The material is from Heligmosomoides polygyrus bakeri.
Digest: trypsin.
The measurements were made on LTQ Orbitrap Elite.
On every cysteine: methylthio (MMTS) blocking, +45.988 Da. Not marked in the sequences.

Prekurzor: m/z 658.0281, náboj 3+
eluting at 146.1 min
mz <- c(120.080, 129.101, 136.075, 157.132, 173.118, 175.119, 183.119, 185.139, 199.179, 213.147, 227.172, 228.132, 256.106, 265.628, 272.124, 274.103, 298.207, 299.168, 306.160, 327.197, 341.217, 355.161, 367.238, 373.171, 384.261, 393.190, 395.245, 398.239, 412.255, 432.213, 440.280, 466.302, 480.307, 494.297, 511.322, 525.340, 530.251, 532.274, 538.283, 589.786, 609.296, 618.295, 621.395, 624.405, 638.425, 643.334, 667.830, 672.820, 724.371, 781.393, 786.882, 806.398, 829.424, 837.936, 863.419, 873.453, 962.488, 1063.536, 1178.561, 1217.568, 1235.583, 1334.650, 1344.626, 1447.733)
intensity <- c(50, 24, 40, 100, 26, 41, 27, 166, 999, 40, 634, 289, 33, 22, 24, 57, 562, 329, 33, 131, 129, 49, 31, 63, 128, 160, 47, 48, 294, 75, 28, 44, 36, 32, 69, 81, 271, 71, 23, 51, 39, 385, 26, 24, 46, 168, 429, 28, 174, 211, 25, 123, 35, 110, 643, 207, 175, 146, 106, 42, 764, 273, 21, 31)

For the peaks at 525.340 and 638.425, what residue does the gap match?
The gap comes to 113.085. The residue that fits is leucine or isoleucine (L/I), residue mass 113.084.

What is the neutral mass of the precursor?
1971.062 Da; that is (m/z − 1.00728) times 3.

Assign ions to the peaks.
- y1 +R, 175.119
- y2 +M, 306.160
- y3 +S, 393.190
- y4 +H, 530.251
- y4^2+, 265.628
- y5 +I, 643.334
- y6 +Y, 806.398
- y7 +G, 863.419
- y7^2+, 432.213
- y8 +V, 962.488
- y9 +T, 1063.536
- y9^2+, 532.274
- y10 +D, 1178.561
- y10^2+, 589.786
- y11 +G, 1235.583
- y11^2+, 618.295
- y12 +V, 1334.650
- y12^2+, 667.830
- y13 +L, 1447.733
- y13^2+, 724.371
- y14^2+ +N, 781.393
- y15^2+ +L, 837.936
- y16^2+ +A, 873.453
- b5, 525.340
- b6 +L, 638.425
- y11-18, 1217.568
- y11-18^2+, 609.296
- y15-17^2+, 829.424
- b6-17, 621.395
- a2, 199.179
- internal VGD, 272.124
- internal GDT, 274.103
- internal LNL, 341.217
- internal VGDT, 373.171
- internal IALN, 412.255
- immonium Y, 136.075

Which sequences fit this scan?
LIALNLVGDTVGYIHSMR
Estimated confidence: confident

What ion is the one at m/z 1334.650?
You are looking at y12 at m/z 1334.650, which corresponds to the last 12 residues (VGDTVGYIHSMR), charge 1+.